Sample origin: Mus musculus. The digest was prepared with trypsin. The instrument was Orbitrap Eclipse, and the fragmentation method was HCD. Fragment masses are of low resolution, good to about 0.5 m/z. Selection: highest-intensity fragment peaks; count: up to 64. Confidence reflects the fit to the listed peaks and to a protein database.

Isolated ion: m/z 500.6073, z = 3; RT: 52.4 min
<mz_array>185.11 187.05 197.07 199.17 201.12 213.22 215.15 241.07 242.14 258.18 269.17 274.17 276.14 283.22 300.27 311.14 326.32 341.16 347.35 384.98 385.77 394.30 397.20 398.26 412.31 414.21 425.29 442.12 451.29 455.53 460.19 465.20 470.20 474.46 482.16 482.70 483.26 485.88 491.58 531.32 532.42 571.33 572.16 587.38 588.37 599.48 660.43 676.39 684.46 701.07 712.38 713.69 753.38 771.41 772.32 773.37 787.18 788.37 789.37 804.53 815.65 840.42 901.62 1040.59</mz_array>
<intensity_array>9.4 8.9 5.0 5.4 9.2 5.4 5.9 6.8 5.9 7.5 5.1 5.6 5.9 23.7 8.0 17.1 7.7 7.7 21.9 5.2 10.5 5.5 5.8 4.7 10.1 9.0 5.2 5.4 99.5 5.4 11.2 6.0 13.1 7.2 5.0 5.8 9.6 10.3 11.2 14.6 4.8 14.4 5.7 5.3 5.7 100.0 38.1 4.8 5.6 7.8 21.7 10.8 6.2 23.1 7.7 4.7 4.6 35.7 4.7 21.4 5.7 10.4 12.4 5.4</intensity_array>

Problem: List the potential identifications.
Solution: RALEELQEAIAEK
Estimated confidence: confident

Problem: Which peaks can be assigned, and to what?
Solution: 276.14 = y2 +EK, 347.35 = y3 +A, 460.19 = y4 +I, 531.32 = y5 +A, 660.43 = y6 +E, 788.37 = y7 +Q, 901.62 = y8 +L, 451.29 = y8++, 341.16 = b3 +RAL, 470.20 = b4 +E, 599.48 = b5 +E, 300.27 = b5++, 712.38 = b6 +L, 840.42 = b7 +Q, 1040.59 = b9 +EA, 258.18 = y2-H2O, 771.41 = y7-NH3, 385.77 = y7-H2O++, 571.33 = a5 or y10-H2O++, 532.42 = y5 isotope, 772.32 = y7-NH3 isotope, 789.37 = y7 isotope